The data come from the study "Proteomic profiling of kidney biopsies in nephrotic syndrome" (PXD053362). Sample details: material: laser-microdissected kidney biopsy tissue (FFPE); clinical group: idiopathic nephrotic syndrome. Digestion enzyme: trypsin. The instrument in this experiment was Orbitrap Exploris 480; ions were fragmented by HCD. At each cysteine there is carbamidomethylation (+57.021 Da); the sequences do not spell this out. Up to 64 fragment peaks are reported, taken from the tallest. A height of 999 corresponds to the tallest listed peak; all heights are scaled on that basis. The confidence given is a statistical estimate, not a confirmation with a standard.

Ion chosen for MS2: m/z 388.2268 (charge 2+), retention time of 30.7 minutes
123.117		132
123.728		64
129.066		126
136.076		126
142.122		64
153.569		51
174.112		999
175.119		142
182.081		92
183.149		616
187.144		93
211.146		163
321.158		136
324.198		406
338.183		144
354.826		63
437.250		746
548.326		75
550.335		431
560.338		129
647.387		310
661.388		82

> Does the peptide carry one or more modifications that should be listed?
Nope.

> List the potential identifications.
GAPIVYR (very strong)

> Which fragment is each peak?
- 175.119: y1
- 338.183: y2
- 437.250: y3
- 550.335: y4
- 647.387: y5
- 324.198: y5^2
- 129.066: b2
- 321.158: y2-17
- 183.149: internal PI-28
- 211.146: internal PI
- 136.076: imm Y